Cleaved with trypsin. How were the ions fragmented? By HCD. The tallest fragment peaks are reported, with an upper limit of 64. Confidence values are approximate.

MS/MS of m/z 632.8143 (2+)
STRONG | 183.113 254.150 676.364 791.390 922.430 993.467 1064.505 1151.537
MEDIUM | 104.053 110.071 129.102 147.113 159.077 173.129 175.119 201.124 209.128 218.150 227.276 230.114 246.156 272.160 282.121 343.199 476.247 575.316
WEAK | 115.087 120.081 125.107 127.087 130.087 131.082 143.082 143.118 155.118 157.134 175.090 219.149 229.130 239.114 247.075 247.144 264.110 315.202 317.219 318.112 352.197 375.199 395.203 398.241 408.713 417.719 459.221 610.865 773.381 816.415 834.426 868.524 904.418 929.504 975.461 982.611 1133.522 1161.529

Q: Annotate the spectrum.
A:
m/z 175.119: y1
m/z 246.156: y2
m/z 375.199: y3
m/z 476.247: y4
m/z 575.316: y5
m/z 676.364: y6
m/z 791.390: y7
m/z 922.430: y8
m/z 993.467: y9
m/z 1064.505: y10
m/z 1151.537: y11
m/z 201.124: b2
m/z 272.160: b3
m/z 343.199: b4
m/z 229.130: y2-NH3
m/z 459.221: y4-NH3
m/z 773.381: y7-H2O
m/z 904.418: y8-H2O
m/z 975.461: y9-H2O
m/z 1133.522: y11-H2O
m/z 183.113: b2-H2O
m/z 254.150: b3-H2O
m/z 173.129: a2
m/z 315.202: a4
m/z 115.087: int(AA-CO)
m/z 131.082: int(SA-CO)
m/z 143.082: int(AA)
m/z 159.077: int(SA)
m/z 230.114: int(SAA)
m/z 247.075: int(MD)
m/z 318.112: int(AMD)
m/z 104.053: immonium M

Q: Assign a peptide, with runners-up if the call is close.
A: LSAAMDTVTEAR
Reliability: secure
Alternatives: none

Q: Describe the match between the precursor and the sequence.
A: Calculated m/z 632.8137 implies an error of +0.9 ppm.

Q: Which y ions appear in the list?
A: y1, y2, y3, y4, y5, y6, y7, y8, y9, y10 and y11.